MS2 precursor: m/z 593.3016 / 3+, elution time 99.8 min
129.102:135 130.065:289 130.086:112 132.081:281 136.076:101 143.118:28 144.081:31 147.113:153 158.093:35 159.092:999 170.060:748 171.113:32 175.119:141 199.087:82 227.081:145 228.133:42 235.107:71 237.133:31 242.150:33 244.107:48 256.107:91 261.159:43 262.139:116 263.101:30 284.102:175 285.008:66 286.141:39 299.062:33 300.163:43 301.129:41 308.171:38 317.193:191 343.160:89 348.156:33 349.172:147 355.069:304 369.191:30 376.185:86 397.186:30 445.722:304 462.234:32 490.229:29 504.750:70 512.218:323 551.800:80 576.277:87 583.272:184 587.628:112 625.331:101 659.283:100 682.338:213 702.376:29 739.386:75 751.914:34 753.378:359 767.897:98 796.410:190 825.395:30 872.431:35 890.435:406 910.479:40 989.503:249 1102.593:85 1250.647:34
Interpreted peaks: 159.092 -> immonium W, 890.435 -> y8, 753.378 -> y7, 445.722 -> y8^2+, 989.503 -> y9, 682.338 -> y6, 796.410 -> y15^2+, 583.272 -> y5, 147.113 -> y1, 349.172 -> y3, 129.102 -> y1-18, 262.139 -> y2, 587.628 -> precursor-17^3+, 130.086 -> y1-17, 136.076 -> immonium Y, 625.331 -> y11^2+, 767.897 -> y14^2+, 343.160 -> internal GGLD, 376.185 -> internal LDF, 1102.593 -> y10, 551.800 -> y10^2+, 739.386 -> y13^2+, 235.107 -> internal AY, 244.107 -> b2, 261.159 -> internal FL, 228.133 -> internal GGL, 301.129 -> b3, 286.141 -> internal GLD, 308.171 -> internal VHA, 872.431 -> y8-18, 242.150 -> internal AVA, 171.113 -> internal GL, 237.133 -> internal VH, 263.101 -> internal DF, 143.118 -> internal GL-28
Assignment: WGGLDFLVHAVAYSDK (confidence 99%)
Modified residues: none | Formula: C84H120N20O23 | Bonds covered: 13 of 15 | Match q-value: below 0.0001 | Source protein: Enoyl-[acyl-carrier-protein] reductase [NADH] (Pden_1651, A1B2K4) | Residues: 83-98 | Organism: Paracoccus denitrificans | Precursor neutral mass: 1776.883 Da | Order not shown by the fragments: L4-D5, A12-Y13

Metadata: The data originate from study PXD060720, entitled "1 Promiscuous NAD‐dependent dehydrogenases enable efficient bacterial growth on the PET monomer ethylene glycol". This one is from Paracoccus denitrificans SD1. Recorded for this sample: material: cells. The digesting enzyme was trypsin. Spectra from Orbitrap Exploris 480, fragmentation method HCD.